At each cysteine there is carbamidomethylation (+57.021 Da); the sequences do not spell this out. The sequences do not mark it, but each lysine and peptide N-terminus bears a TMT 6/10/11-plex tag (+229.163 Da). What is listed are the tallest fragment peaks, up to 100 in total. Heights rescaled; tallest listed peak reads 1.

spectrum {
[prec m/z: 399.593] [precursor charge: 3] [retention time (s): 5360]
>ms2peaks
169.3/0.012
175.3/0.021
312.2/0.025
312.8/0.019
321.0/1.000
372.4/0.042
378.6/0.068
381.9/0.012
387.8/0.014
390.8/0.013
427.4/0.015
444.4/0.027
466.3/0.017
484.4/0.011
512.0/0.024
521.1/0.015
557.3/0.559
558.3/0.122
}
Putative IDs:
* LVDPVLRR | 0.99
Mods: only the fixed ones | Matched intensity: 90% | Cleavages seen: 4 of 7 | Observed mass: 1195.757 Da
Fragment assignments:
  175.3 y1
  444.4 y3
  321.0 y5^2
  378.6 y6^2
  557.3 b3
  512.0 b7^2
  558.3 b3 13C

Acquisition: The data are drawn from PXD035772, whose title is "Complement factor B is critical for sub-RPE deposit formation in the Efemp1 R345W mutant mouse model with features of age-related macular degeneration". Derived from Mus musculus. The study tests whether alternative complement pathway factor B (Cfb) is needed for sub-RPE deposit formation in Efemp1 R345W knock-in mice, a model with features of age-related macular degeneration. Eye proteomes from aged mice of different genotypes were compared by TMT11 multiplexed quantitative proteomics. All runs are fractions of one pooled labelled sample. Proteolytic enzyme: trypsin. Instrument: Orbitrap Fusion Lumos, CID. Fragment m/z values are accurate only to about 0.5.